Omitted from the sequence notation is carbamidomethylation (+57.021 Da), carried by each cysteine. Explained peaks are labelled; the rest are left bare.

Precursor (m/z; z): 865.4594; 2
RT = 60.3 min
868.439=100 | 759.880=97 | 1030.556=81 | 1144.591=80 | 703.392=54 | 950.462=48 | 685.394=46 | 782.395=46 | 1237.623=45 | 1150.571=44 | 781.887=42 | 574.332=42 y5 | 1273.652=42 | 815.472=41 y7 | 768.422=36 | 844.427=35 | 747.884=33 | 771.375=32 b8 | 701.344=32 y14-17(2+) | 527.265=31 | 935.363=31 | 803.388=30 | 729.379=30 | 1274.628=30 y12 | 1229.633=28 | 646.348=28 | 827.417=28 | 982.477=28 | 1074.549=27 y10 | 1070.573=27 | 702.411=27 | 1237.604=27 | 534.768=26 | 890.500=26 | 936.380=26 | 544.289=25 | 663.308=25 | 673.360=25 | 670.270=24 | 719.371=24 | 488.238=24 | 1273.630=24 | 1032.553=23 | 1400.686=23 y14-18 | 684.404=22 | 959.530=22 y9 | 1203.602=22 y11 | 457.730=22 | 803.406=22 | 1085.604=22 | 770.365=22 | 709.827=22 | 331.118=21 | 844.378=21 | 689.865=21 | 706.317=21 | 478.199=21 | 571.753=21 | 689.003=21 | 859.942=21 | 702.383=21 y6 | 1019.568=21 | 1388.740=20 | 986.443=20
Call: VLVSGAEDGSLQGWALK
Chance of being right: 0.90
Error: -0.2 ppm
Share of listed intensity explained: 14%
From protein: Telomerase protein component 1 (TEP1, Q99973)
Residues: 1982-1998
Organism: Homo sapiens
Measured neutral mass: 1728.904 Da

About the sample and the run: The sample originates from Homo sapiens. Conditions of this sample: material: esophagogastric junction tissue. Digestion was done with trypsin. Data were collected on autoflex.